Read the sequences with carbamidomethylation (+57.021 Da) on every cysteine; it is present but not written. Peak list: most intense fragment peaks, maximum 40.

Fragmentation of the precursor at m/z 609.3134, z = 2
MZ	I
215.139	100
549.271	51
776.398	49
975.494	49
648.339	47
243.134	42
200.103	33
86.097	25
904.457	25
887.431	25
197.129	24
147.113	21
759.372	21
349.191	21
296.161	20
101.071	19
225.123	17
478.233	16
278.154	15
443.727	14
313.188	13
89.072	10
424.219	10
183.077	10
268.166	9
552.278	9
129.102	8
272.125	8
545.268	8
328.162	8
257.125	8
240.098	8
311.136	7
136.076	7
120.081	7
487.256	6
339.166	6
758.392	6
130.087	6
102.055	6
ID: ELAQQVAEAMK (confidence 0.99)
Modifications: none; Elemental formula: C51H88N14O18S; Theoretical neutral mass: 1216.6122 Da; Precursor mass error: +0.1 ppm; Intensity explained: 87%; Source protein: RNA helicase CrhR (crhR, Q55804); Protein positions: 85-95; Organism: Synechocystis sp.; Order not fixed by the main ion series: E1-L2
Labelled peaks: 147.11 (y1); 278.15 (y2); 349.19 (y3); 478.23 (y4); 549.27 (y5); 648.34 (y6); 776.40 (y7); 904.46 (y8); 975.49 (y9); 243.13 (b2); 129.10 (y1-H2O); 130.09 (y1-NH3); 758.39 (y7-H2O); 759.37 (y7-NH3); 887.43 (y8-NH3); 443.73 (y8-H2O^2); 225.12 (b2-H2O); 296.16 (b3-H2O); 424.22 (b4-H2O); 552.28 (b5-H2O); 102.06 (a1); 215.14 (a2); 200.10 (internal AQ); 257.13 (internal QQ); 272.13 (internal AEA); 313.19 (internal LAQ); 328.16 (internal AQQ); 86.10 (imm L/I); 101.07 (imm Q)

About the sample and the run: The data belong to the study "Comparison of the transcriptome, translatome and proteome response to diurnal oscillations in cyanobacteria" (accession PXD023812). Source organism: Synechocystis sp. PCC 6803 substr. GT-I. Recorded for this sample: strain: PCC 6803 substrain GT-I; material: cells; medium: BG-11; setting: turbidostat photobioreactor, artificial day-night light regime, 7% CO2. Enzyme: trypsin. Spectra from Q Exactive HF, fragmentation method HCD.